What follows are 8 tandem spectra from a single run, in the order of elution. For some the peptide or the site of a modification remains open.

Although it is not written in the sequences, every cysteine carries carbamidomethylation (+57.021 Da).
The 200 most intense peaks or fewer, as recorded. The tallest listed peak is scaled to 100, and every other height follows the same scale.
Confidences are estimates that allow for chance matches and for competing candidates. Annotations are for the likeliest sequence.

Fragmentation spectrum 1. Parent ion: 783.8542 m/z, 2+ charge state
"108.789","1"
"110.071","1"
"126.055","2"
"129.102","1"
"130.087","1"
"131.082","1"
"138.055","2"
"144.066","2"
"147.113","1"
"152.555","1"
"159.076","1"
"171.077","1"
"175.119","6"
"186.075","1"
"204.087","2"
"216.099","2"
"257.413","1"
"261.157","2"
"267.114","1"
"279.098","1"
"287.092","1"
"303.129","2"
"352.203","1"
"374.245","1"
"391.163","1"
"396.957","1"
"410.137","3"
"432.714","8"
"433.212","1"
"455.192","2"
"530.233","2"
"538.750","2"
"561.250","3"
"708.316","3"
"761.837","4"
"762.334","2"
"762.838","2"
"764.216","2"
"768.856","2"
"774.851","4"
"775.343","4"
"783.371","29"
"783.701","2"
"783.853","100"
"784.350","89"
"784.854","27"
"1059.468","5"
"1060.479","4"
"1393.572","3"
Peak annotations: 175.119: y1 | 561.250: y4 | 708.316: y5 | 538.750: y8++ | 159.076: b2 | 216.099: b3 | 303.129: b4 | 1059.468: y8-NH3 | 530.233: y8-NH3++ | 131.082: a2 | 774.851: parent-H2O++ | 775.343: parent-NH3++ | 783.853: parent++ | 784.350: parent++ isotope | 784.854: parent++ 2nd isotope | 1060.479: y8-NH3 isotope
Candidate peptides:
#1 SAGSSTPDRFPCER (95%)
Mods: only the fixed ones | Precursor mass error: +2.9 ppm | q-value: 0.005

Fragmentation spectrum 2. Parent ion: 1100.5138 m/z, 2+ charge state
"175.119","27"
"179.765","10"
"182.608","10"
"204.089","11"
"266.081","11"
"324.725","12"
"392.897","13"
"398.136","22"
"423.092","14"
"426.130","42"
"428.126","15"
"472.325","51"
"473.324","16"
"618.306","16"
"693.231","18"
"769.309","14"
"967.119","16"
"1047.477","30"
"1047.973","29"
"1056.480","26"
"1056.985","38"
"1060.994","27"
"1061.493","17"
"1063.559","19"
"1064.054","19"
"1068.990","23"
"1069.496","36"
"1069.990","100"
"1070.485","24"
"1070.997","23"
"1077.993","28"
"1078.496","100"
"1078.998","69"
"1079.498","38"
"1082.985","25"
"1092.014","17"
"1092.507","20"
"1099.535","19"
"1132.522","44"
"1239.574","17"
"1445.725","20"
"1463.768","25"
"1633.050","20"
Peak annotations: -
Candidate peptides: unidentified

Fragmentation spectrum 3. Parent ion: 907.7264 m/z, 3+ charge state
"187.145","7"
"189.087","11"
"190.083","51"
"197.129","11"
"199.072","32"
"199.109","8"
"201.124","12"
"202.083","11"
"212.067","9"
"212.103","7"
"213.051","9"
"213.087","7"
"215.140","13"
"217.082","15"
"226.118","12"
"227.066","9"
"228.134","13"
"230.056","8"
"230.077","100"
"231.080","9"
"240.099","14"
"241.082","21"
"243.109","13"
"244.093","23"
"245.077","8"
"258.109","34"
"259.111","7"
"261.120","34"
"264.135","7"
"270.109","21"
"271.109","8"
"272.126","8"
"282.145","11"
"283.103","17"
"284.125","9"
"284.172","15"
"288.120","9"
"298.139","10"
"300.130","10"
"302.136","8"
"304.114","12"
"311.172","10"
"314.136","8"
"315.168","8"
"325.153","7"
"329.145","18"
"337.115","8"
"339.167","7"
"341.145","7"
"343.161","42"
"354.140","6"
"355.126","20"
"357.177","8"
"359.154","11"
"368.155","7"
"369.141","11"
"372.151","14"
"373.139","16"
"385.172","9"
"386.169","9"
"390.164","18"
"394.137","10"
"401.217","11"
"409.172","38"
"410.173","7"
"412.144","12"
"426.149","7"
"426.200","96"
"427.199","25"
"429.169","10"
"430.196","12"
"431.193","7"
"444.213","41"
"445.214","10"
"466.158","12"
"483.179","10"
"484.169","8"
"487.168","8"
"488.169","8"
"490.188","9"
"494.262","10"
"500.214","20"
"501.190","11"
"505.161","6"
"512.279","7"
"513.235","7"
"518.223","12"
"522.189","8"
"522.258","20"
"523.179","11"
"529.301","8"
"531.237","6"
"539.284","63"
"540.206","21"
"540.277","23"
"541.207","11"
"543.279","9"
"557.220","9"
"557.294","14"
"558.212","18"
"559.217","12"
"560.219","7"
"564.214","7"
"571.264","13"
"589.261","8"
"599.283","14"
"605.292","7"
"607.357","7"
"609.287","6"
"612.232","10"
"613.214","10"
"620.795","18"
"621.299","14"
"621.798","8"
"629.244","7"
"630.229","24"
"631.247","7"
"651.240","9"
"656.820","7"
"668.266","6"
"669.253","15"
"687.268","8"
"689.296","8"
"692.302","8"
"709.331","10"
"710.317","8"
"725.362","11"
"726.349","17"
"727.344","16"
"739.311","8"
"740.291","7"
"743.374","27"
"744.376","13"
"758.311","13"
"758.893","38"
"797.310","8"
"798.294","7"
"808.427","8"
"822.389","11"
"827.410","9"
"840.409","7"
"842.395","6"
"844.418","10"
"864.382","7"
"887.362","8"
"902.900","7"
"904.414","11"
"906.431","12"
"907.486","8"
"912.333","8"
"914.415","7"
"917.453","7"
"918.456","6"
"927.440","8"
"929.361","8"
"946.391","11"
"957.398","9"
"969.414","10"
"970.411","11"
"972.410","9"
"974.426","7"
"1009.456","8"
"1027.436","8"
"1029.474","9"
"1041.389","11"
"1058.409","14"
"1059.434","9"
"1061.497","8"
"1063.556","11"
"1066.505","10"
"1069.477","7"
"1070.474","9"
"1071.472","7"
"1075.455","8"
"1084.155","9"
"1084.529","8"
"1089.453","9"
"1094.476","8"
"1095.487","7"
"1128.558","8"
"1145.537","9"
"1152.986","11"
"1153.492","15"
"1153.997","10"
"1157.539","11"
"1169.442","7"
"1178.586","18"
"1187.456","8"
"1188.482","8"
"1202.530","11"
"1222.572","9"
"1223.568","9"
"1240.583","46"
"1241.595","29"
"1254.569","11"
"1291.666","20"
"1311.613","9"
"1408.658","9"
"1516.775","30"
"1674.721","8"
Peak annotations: -
Candidate peptides: unassigned
A peptide near this m/z would explain some peaks: DNLTLWTSDVGAEDQEQEGNQEAGN (3+, m/z 907.39): 190.083: y2 | 230.077: b2 | 261.120: y3 | 343.161: b3 | 390.164: y4 | 518.223: y5 | 557.294: b5 | 743.374: b6 | 844.418: b7 | 946.391: y9

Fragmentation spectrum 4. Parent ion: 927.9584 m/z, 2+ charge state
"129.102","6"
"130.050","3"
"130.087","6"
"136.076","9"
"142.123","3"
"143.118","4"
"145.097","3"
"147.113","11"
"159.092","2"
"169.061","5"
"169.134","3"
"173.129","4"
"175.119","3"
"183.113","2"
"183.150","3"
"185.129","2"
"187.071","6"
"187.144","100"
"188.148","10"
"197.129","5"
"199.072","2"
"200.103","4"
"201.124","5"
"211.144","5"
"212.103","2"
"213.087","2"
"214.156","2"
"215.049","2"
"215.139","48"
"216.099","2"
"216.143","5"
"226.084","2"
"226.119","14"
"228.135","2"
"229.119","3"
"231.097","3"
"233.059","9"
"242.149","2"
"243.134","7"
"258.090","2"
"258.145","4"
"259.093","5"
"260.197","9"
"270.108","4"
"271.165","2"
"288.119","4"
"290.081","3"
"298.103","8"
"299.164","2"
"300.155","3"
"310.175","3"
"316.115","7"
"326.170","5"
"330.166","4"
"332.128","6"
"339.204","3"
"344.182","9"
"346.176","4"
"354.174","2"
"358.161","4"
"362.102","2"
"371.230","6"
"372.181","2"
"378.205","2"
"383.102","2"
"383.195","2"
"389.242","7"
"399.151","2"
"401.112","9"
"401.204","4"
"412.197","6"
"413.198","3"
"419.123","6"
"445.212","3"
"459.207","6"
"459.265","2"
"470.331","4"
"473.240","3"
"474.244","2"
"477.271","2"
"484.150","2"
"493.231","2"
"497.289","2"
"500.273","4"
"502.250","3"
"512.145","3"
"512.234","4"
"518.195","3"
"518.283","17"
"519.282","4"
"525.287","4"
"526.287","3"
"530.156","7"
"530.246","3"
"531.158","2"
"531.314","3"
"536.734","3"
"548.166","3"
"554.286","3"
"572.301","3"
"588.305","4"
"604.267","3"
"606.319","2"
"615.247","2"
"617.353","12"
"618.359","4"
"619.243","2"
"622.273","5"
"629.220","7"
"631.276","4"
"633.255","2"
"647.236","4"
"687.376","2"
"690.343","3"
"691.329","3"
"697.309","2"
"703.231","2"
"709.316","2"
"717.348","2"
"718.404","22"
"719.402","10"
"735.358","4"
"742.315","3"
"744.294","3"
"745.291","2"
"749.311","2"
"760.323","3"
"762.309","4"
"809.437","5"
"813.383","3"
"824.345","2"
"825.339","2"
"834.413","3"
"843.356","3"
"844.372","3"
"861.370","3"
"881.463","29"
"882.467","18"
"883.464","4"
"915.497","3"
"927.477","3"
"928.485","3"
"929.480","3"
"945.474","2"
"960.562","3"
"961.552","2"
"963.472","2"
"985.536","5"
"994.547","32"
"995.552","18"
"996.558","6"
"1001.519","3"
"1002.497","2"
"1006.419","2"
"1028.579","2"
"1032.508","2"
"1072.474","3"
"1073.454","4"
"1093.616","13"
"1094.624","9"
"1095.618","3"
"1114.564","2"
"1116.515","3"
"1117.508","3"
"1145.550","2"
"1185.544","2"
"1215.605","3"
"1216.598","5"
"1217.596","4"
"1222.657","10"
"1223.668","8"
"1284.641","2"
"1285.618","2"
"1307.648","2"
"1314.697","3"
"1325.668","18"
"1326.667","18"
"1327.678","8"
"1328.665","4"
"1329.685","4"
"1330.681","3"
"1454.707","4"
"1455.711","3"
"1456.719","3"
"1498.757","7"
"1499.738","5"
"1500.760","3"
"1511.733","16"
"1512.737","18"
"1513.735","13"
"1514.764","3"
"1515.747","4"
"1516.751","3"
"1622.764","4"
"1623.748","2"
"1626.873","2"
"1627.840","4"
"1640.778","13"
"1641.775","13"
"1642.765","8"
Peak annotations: -
Candidate peptides: no peptide assigned

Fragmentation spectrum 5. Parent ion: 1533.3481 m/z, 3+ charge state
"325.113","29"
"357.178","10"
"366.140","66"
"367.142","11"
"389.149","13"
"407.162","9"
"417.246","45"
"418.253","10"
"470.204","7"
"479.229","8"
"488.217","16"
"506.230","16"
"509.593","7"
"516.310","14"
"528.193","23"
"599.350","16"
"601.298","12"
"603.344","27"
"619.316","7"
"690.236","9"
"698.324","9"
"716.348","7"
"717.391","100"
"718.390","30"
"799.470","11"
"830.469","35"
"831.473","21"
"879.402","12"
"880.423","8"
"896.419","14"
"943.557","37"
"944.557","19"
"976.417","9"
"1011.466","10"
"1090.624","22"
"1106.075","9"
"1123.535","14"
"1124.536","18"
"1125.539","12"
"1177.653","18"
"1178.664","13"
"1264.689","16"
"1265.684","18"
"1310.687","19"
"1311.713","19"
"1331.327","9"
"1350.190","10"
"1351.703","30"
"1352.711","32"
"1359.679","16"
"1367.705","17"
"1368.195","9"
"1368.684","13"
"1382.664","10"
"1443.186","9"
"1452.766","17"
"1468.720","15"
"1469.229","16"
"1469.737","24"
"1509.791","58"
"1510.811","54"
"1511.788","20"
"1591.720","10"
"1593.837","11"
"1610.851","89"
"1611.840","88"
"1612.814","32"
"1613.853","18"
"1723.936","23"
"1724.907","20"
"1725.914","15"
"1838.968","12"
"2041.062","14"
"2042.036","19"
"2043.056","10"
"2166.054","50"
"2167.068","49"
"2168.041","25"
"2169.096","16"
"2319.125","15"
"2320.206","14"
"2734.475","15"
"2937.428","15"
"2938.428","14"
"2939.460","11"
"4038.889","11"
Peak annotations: -
Candidate peptides: unassigned

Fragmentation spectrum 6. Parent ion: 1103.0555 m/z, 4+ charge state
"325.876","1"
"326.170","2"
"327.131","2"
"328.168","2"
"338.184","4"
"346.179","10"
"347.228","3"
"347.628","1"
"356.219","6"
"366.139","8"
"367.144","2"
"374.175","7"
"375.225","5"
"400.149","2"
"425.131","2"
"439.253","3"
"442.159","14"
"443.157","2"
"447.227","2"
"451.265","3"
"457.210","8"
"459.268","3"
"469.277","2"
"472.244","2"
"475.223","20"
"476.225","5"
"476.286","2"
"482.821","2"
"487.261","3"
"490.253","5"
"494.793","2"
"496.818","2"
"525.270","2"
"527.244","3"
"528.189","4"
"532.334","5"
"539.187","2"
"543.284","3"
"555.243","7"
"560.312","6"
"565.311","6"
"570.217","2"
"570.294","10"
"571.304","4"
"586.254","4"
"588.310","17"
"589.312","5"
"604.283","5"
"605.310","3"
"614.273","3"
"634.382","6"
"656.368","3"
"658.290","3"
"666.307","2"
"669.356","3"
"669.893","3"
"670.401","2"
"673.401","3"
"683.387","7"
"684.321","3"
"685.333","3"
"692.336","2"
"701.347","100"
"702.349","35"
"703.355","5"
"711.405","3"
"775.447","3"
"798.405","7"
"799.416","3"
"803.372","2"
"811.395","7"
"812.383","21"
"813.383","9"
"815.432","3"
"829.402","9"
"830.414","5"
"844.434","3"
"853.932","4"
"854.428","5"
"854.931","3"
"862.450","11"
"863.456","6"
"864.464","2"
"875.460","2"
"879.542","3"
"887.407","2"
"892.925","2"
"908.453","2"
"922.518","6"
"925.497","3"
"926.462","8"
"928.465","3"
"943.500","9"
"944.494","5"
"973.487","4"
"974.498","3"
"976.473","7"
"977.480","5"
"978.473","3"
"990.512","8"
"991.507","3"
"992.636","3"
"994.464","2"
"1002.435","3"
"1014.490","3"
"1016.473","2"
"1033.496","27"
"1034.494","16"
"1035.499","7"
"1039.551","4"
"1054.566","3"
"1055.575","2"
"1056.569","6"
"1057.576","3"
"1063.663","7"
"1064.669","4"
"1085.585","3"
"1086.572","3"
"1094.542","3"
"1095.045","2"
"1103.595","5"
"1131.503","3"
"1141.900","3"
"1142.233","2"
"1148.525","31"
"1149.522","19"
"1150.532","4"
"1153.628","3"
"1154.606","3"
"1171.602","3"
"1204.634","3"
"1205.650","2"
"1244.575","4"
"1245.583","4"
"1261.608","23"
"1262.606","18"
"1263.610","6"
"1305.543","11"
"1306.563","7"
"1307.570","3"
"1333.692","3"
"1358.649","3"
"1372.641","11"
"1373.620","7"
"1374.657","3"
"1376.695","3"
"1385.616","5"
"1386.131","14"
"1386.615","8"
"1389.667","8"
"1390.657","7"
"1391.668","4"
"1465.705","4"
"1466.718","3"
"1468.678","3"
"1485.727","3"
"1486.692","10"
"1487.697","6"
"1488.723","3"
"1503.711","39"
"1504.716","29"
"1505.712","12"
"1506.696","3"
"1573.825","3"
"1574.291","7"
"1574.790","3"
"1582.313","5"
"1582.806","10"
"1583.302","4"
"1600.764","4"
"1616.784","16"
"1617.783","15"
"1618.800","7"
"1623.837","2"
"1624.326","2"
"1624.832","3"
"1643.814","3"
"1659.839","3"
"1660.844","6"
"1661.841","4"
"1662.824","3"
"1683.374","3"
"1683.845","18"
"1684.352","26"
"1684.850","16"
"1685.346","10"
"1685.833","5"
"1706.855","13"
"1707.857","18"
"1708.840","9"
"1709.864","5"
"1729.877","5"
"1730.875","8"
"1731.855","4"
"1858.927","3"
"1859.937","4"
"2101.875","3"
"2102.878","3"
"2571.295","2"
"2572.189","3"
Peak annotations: -
Candidate peptides: not identified

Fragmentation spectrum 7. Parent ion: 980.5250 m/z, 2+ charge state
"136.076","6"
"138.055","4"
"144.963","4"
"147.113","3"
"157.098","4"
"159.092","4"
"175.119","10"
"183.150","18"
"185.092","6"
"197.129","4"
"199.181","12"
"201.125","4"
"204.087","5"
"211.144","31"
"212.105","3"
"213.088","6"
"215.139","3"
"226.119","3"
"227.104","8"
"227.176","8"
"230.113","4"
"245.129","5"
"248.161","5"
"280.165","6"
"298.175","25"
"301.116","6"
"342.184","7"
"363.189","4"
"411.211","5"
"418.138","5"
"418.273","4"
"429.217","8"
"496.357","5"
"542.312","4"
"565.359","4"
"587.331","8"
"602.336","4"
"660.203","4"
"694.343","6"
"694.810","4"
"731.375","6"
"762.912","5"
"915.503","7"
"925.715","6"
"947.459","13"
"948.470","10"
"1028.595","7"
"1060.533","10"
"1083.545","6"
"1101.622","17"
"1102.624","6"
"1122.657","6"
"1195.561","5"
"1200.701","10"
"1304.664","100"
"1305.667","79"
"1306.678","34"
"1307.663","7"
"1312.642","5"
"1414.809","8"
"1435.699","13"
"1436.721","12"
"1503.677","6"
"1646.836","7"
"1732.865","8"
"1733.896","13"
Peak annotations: 175.119: y1 | 602.336: y4 | 731.375: y5 | 947.459: y7 | 1060.533: y8 | 1304.664: y10 | 1435.699: y11 | 1732.865: y14 | 227.176: b2 | 199.181: a2 | 280.165: internal-ISP-H2O | 298.175: internal-ISP | 342.184: internal-PLM | 429.217: internal-SPLM | 159.092: immonium W | 948.470: y7 isotope | 1305.667: y10 isotope | 1306.678: y10 2nd isotope
Candidate peptides:
#1 LISPLMPFISEELWQR at M+1 (90%)
Mods: none

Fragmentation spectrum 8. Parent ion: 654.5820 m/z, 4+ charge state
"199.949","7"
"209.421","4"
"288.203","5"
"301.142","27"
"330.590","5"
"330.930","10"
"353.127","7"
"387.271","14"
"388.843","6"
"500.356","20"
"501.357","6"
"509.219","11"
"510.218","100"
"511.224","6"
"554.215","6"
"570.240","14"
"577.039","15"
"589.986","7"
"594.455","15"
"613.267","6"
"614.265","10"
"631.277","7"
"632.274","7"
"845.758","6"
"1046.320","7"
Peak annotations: -
Candidate peptides: unidentified

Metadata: Digested with trypsin. Fragmented by HCD.